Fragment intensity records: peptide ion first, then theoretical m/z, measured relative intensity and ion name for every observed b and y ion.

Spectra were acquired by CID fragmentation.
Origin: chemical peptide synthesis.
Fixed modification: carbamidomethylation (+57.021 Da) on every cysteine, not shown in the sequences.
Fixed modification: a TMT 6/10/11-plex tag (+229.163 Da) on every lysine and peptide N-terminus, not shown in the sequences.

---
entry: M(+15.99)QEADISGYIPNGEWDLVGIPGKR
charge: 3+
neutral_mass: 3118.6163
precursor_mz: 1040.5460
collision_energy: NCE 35
Mz: [1766.975, 1750.816, 1473.260, 1450.708, 1369.815, 1353.656, 1243.666, 1240.572, 1208.147, 1183.736, 1150.634, 1094.092, 1077.508, 1068.709, 1050.576, 1022.065, 1020.487, 955.625, 940.533, 933.455, 883.991, 856.557, 820.371, 778.443, 705.344, 686.451, 685.411, 592.372, 534.858, 478.316, 343.729]
abundance: [444, 111, 555, 222, 111, 666, 222, 333, 111, 111, 444, 222, 222, 222, 111, 666, 555, 222, 222, 333, 999, 333, 333, 111, 111, 666, 222, 111, 555, 111, 222]
annotation: ["y14", "b14", "b23²⁺", "b11", "y10", "b10", "y21²⁺", "b9", "y20²⁺", "y9", "y19²⁺", "y18²⁺", "b8", "y8", "y17²⁺", "y16²⁺", "b7", "y7", "y15²⁺", "b6", "y14²⁺", "y6", "b5", "y12²⁺", "b4", "y4", "y10²⁺", "y9²⁺", "y8²⁺", "y7²⁺", "y4²⁺"]

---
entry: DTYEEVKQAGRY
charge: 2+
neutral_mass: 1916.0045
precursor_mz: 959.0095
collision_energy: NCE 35
Mz: [1572.822, 1522.815, 1471.774, 1451.778, 1323.720, 1308.711, 1179.668, 1050.626, 966.462, 951.557, 868.473, 867.393, 790.422, 786.915, 761.911, 738.351, 736.391, 726.393, 662.363, 654.859, 609.308, 594.299, 590.338, 525.817, 466.241, 446.245, 395.204, 345.197]
abundance: [90, 30, 30, 40, 60, 60, 130, 150, 20, 50, 440, 210, 30, 999, 50, 130, 30, 40, 20, 20, 40, 50, 40, 20, 20, 20, 20, 80]
annotation: ["y11", "b9", "y10", "b8", "b7", "y9", "y8", "y7", "b6", "y6", "b11²⁺", "b5", "b10²⁺", "y11²⁺", "b9²⁺", "b4", "y10²⁺", "b8²⁺", "b7²⁺", "y9²⁺", "b3", "y5", "y8²⁺", "y7²⁺", "y4", "b2", "y3", "b1"]

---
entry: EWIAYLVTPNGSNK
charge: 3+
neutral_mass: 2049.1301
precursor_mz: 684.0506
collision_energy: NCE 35
Mz: [1205.677, 1104.629, 1045.584, 1005.561, 946.516, 892.477, 846.470, 845.468, 748.415, 729.413, 661.369, 658.376, 634.372, 579.838, 577.351, 523.296, 490.319, 473.761, 423.238, 376.276]
abundance: [285, 200, 29, 228, 285, 228, 371, 999, 86, 100, 29, 29, 143, 29, 71, 71, 143, 400, 685, 100]
annotation: ["b8", "b7", "y8", "b6", "y7", "b5", "y13²⁺", "y6", "y5", "b4", "y10²⁺", "b3", "y4", "y9²⁺", "y3", "y8²⁺", "y2", "y7²⁺", "y6²⁺", "y1"]

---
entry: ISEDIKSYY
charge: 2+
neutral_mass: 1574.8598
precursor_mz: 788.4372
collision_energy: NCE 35
Mz: [1233.620, 1146.588, 1144.698, 1017.545, 902.518, 789.434, 787.440, 697.900, 674.356, 616.369, 572.853, 559.329, 430.286, 343.254]
abundance: [460, 70, 10, 180, 759, 60, 20, 480, 999, 350, 410, 240, 60, 170]
annotation: ["y8", "y7", "b6", "y6", "y5", "y4", "b5", "b8²⁺", "b4", "b7²⁺", "b6²⁺", "b3", "b2", "b1"]

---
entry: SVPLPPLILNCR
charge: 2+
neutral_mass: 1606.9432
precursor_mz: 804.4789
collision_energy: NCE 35
Mz: [1433.839, 1291.755, 1273.808, 1192.687, 1159.765, 1095.634, 1046.681, 982.550, 933.597, 885.497, 788.445, 723.460, 675.361, 646.381, 626.407, 562.277, 513.323, 491.779, 449.193, 416.271, 317.202]
abundance: [20, 70, 20, 999, 30, 20, 50, 400, 30, 40, 20, 20, 20, 10, 290, 50, 30, 60, 10, 390, 210]
annotation: ["b11", "y11", "b10", "y10", "b9", "y9", "b8", "y8", "b7", "y7", "y6", "b5", "y5", "y11²⁺", "b4", "y4", "b3", "y8²⁺", "y3", "b2", "b1"]

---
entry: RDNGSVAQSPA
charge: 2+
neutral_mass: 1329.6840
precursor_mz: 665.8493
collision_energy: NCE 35
Mz: [1144.591, 1057.559, 945.427, 929.500, 858.463, 830.400, 759.395, 716.357, 672.363, 659.336, 621.325, 615.341, 572.304, 529.283, 501.298, 473.235, 465.254, 429.735, 402.198, 386.271, 380.201, 274.140, 187.108]
abundance: [250, 310, 10, 190, 150, 80, 40, 30, 20, 40, 649, 170, 789, 999, 270, 70, 170, 50, 40, 80, 10, 140, 40]
annotation: ["b9", "b8", "y10", "b7", "b6", "y9", "b5", "y8", "b4", "y7", "b10²⁺", "b3", "y6", "b8²⁺", "b2", "y5", "b7²⁺", "b6²⁺", "y4", "b1", "b5²⁺", "y3", "y2"]

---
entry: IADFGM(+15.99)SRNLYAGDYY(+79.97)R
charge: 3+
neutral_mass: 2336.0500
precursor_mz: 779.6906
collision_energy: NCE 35
Mz: [1214.488, 1100.445, 1081.976, 997.909, 987.361, 967.476, 962.390, 960.462, 904.877, 880.444, 878.930, 831.343, 824.297, 821.416, 802.832, 792.906, 757.387, 753.260, 733.408, 729.314, 696.239, 685.798, 676.387, 675.856, 619.313, 607.748, 581.212, 562.292, 529.318, 418.149, 414.291, 377.134, 343.254]
abundance: [40, 40, 50, 50, 110, 30, 20, 20, 500, 80, 400, 20, 160, 30, 10, 30, 100, 999, 100, 70, 30, 90, 70, 50, 40, 10, 340, 30, 490, 20, 30, 10, 60]
annotation: ["y9", "y8", "b16²⁺", "y16²⁺", "y7", "b7", "y15²⁺", "b15²⁺", "y14²⁺", "b6", "b14²⁺", "y13²⁺", "y6", "b13²⁺", "y12²⁺", "b12²⁺", "b11²⁺", "y5", "b5", "y11²⁺", "y4", "y10²⁺", "b4", "b10²⁺", "b9²⁺", "y9²⁺", "y3", "b8²⁺", "b3", "y2", "b2", "y5²⁺", "b1"]

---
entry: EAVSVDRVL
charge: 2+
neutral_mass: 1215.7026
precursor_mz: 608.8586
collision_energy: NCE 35
Mz: [858.504, 830.446, 787.467, 715.419, 688.399, 616.350, 601.367, 543.311, 529.318, 502.298, 493.777, 430.250, 429.756, 387.271, 359.213, 231.170]
abundance: [230, 709, 110, 150, 160, 130, 20, 140, 380, 150, 999, 170, 10, 569, 170, 20]
annotation: ["y8", "b6", "y7", "b5", "y6", "b4", "y5", "b8²⁺", "b3", "y4", "b7²⁺", "b2", "y8²⁺", "y3", "b1", "y2"]